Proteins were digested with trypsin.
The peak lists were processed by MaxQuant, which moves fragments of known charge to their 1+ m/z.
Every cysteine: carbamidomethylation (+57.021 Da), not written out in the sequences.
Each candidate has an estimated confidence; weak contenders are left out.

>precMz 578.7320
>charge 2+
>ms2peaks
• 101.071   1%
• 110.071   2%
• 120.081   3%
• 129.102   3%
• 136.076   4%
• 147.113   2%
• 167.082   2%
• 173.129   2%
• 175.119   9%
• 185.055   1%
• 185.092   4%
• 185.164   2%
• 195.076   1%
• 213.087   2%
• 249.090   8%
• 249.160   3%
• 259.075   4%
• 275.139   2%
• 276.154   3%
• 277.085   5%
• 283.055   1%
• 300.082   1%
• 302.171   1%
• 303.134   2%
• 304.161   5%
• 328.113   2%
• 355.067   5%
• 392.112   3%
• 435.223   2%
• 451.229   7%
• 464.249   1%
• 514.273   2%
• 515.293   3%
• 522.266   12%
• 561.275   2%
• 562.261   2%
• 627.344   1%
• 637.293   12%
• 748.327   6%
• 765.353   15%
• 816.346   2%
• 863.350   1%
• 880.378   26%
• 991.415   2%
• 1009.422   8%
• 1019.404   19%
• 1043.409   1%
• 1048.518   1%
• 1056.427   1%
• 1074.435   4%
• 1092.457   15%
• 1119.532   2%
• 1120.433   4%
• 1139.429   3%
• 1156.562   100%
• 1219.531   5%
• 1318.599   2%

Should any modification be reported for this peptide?
Yes, oxidation on M1.

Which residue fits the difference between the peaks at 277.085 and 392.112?
For a gap of 115.027, the match is aspartate (D), with residue mass 115.027.

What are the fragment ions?
880.378 [y7], 765.353 [y6], 637.293 [y5], 522.266 [y4], 175.119 [y1], 249.090 [a2], 1009.422 [y8], 451.229 [y3], 748.327 [y6-17], 277.085 [b2], 304.161 [y2], 259.075 [b2-18], 392.112 [b3], 120.081 [F immonium], 213.087 [b2-64], 991.415 [y8-18], 328.113 [b3-64], 101.071 [Q immonium], 863.350 [y7-17]

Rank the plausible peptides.
M[Oxidation]EDQDAFER
Posterior probability: 0.99
Also possible: none in contention

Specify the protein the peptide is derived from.
26S proteasome non-ATPase regulatory subunit 8 homolog A-like (LOC104243054, A0A1U7XWU5, Nicotiana sylvestris), residues 75 to 83; number of other genes with the same peptide: 3.

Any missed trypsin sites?
Missed sites: 0.